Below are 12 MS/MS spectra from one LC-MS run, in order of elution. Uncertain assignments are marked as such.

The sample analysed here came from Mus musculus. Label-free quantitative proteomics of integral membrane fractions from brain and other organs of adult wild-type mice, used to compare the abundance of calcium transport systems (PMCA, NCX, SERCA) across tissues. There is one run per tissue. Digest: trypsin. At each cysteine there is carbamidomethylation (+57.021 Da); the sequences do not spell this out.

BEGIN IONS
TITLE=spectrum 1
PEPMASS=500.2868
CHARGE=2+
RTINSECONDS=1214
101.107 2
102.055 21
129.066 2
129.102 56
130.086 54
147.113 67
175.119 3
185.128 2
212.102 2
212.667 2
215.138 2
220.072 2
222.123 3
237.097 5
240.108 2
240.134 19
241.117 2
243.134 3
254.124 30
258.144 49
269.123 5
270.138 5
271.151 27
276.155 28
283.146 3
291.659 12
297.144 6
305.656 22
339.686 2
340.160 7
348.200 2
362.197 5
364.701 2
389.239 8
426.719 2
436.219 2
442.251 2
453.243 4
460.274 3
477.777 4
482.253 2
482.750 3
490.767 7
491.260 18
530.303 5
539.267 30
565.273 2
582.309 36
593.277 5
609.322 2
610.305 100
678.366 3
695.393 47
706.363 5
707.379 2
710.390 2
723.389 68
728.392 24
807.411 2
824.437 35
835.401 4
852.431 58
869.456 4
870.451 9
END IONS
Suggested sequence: not identified
Observed mass: 998.559 Da
Several fragments fit a peptide of similar m/z: NRPGNALEK, charge 2, m/z 499.77; its peaks: y1 (147.113) | b2 (271.151) | y2 (276.155) | y3 (389.239) | y4 (460.274) | b5 (539.267) | b6 (610.305) | b7 (723.389) | y7 (728.392) | b8 (852.431)

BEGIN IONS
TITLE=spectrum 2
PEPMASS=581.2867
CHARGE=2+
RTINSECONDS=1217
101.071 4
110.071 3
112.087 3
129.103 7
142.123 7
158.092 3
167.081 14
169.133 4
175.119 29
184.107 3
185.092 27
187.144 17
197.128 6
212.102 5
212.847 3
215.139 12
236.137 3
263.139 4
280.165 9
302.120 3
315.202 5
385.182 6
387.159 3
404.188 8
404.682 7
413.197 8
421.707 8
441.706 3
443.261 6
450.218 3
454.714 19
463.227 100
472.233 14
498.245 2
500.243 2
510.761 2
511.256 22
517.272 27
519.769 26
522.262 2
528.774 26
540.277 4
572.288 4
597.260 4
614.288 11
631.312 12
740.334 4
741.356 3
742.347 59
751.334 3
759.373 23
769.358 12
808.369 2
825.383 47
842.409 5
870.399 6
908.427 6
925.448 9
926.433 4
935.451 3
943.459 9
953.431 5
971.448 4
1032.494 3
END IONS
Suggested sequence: none found
Observed mass: 1160.559 Da

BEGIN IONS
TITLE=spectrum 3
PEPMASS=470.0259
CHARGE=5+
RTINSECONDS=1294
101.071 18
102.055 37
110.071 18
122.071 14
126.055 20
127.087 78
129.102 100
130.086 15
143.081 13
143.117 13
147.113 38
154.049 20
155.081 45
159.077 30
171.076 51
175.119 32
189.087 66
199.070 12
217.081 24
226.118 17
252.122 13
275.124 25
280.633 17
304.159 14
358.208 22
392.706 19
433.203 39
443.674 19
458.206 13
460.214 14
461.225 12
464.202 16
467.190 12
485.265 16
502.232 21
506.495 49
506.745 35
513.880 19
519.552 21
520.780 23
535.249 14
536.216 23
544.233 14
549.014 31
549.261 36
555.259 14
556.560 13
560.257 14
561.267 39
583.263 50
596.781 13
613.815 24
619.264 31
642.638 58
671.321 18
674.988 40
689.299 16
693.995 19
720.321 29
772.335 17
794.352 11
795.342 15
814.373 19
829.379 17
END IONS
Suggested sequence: unknown
Observed mass: 2345.093 Da

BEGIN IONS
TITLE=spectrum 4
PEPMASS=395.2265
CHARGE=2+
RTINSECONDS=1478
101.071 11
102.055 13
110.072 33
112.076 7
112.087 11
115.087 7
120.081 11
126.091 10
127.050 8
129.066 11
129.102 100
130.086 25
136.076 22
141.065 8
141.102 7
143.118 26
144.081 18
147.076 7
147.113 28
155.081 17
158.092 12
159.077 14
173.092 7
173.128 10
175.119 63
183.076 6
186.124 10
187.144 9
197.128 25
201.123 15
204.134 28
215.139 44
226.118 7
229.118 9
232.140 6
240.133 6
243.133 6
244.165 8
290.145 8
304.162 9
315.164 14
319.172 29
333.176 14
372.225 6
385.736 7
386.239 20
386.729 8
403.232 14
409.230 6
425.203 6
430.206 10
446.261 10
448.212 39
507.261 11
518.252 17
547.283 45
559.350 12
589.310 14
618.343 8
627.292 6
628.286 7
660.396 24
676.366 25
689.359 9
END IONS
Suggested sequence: no reliable match
Observed mass: 788.438 Da

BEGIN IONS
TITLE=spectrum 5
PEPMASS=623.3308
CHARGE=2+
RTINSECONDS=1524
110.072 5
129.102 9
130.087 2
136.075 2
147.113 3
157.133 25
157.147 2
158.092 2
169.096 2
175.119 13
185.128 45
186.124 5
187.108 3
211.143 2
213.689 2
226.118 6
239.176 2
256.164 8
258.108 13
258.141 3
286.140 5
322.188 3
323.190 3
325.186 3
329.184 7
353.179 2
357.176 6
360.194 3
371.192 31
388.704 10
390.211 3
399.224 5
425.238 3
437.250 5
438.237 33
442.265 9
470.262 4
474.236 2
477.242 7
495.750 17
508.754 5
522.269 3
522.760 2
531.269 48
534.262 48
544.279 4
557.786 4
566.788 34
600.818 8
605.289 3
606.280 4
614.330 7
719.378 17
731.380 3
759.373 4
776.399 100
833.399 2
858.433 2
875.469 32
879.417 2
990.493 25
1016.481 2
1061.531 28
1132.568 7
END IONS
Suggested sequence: none found
Observed mass: 1244.647 Da

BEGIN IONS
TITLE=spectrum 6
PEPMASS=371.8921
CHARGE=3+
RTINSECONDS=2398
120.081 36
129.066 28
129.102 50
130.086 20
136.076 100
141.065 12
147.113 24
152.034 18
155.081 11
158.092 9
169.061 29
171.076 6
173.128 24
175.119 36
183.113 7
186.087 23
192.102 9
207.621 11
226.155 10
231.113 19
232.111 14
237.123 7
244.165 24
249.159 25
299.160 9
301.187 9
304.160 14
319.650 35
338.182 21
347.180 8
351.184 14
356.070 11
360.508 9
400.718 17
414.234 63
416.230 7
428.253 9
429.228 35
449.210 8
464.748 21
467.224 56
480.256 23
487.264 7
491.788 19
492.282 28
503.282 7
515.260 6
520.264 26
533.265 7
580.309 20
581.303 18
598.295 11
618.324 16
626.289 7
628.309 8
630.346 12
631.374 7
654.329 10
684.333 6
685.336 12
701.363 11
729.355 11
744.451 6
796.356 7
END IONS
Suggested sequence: IQQLKENIK
Probability: 0.75
Alternative assignments: none close
Observed mass: 1112.654 Da
Peak annotations: y1-H2O (129.102) | y8-NH3 2+ (492.282) | y1 (147.113) | y1-NH3 (130.086) | y8-H2O 2+ (491.788) | y7-NH3 2+ (428.253) | y4 (503.282) | y5 (631.374) | y6 (744.451)

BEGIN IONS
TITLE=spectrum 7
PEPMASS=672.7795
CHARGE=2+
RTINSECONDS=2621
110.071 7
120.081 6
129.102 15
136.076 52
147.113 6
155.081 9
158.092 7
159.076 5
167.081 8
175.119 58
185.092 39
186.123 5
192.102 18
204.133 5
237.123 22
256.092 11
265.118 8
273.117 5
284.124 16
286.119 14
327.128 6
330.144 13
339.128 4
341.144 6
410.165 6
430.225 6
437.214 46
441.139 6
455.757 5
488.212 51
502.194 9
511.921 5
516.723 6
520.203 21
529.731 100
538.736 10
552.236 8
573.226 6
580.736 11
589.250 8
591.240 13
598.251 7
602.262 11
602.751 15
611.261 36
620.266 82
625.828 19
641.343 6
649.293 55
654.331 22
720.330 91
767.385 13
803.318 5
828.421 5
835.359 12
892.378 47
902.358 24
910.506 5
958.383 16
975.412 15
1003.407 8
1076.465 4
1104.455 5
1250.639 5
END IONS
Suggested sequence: unidentified
Observed mass: 1343.544 Da

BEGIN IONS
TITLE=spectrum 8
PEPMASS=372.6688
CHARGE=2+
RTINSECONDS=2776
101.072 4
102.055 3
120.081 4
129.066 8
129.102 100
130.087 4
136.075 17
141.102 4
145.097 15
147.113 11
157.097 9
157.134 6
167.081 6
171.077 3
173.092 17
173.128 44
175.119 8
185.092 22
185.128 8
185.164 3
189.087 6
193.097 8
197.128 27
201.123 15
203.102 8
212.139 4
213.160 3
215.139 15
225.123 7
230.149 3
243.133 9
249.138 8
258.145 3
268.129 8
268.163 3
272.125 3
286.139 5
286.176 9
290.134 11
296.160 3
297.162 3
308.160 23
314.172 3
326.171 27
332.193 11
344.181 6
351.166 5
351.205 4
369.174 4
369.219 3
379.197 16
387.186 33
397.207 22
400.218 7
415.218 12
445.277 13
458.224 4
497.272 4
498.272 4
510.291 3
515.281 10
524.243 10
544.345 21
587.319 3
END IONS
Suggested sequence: none found
Observed mass: 743.323 Da

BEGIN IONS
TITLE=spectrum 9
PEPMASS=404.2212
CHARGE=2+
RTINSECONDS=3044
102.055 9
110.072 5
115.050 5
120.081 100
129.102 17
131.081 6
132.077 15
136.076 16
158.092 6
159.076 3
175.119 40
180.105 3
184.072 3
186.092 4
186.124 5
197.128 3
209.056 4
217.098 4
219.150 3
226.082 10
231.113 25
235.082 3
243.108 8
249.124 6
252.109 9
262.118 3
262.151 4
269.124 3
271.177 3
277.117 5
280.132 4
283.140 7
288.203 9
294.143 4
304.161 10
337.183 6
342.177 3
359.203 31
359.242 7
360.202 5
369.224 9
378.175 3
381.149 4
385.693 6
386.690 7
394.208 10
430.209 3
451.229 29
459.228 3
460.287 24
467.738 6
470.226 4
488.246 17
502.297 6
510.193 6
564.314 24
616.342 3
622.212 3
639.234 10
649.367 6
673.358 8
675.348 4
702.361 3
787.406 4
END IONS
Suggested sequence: no peptide assigned
Observed mass: 806.428 Da
Several fragments fit a peptide of similar m/z: NHEEEITALR, charge 3, m/z 404.54; its peaks: y1 (175.119) | b2 (252.109) | y2 (288.203) | y3 (359.242) | b3 (381.149) | y4 (460.287) | b4 (510.193) | b5 (639.234)

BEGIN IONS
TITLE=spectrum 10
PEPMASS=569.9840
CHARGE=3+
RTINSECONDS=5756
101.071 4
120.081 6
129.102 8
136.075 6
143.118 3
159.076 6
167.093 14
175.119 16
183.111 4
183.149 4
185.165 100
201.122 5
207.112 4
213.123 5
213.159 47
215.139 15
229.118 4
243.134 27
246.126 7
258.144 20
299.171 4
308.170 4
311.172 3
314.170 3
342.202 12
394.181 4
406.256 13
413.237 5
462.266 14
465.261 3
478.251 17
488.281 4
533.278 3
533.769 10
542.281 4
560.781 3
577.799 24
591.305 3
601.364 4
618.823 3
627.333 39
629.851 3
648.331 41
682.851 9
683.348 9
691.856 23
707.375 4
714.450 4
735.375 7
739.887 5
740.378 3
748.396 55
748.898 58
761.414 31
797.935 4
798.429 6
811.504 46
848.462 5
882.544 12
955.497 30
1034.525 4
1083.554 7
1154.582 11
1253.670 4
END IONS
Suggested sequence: unknown
Observed mass: 1706.930 Da
Several fragments fit a peptide of similar m/z: TGVAPIIDVVR, charge 2, m/z 570.34; its peaks: b2 (159.076) | y1 (175.119) | b3 (258.144) | y4 (488.281) | y5 (601.364) | y6 (714.450) | y7 (811.504) | y8 (882.544)

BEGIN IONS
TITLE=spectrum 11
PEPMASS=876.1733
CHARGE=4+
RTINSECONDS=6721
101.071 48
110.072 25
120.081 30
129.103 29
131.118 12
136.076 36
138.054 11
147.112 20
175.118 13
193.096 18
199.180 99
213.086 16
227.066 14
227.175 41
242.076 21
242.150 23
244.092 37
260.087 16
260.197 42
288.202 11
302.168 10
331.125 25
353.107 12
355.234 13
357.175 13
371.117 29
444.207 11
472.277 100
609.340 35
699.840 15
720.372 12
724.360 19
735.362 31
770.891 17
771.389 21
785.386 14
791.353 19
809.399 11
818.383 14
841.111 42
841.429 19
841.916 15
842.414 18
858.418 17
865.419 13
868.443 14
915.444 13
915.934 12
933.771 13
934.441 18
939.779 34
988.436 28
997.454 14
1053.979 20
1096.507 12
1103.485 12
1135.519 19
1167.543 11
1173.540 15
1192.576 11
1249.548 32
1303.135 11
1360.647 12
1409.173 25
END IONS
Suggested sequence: unidentified
Observed mass: 3500.664 Da

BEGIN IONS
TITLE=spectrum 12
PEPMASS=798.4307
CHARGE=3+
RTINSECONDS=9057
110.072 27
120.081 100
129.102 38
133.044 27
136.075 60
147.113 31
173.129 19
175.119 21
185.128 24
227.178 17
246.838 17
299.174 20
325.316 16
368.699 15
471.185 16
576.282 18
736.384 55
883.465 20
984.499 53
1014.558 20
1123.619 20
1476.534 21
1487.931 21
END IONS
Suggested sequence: AILAGGLAGGIEICITFPTEYVK
Probability: 0.60
Alternative assignments: none close
Observed mass: 2392.270 Da
Peak annotations: F immonium (120.081) | Y immonium (136.075) | y6 (736.384) | y8 (984.499) | y1-H2O (129.102) | y1 (147.113) | C(cam) immonium (133.044) | b2 (185.128) | y7 (883.465) | y6 2+ (368.699)